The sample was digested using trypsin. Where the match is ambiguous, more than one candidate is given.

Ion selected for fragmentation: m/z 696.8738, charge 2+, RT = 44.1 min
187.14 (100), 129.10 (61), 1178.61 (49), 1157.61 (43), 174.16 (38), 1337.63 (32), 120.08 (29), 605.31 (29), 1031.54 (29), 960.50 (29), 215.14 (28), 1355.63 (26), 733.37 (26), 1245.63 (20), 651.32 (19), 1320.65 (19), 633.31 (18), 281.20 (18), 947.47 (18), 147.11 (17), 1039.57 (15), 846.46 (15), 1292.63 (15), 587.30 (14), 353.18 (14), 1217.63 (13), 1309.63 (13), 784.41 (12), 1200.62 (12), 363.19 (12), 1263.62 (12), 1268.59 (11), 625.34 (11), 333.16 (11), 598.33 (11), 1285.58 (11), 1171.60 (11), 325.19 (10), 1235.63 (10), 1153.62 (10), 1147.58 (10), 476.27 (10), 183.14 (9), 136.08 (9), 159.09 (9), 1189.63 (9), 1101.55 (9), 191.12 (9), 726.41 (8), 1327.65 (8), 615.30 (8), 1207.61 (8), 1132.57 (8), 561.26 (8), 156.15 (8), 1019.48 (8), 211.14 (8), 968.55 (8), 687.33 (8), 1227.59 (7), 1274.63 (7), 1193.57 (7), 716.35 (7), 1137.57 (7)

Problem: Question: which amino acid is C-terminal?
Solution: Lysine [K].

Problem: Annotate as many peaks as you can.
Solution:
* 147.11 = y1+ +K
* 363.19 = y3+ +SE
* 476.27 = y4+ +I
* 605.31 = y5+ +E
* 733.37 = y6+ +Q
* 846.46 = y7+ +I
* 960.50 = y8+ +N
* 1031.54 = y9+ +A
* 1178.61 = y10+ +F
* 215.14 = b2+ +TI
* 129.10 = y1-H2O+
* 587.30 = y5-H2O+
* 716.35 = y6-NH3+
* 187.14 = a2+
* 120.08 = imm F

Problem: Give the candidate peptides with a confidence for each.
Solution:
1) TIFANIQEISEK - very high, 99%

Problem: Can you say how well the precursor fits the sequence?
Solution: m/z (calc) = 696.8721; error = +2.4 ppm.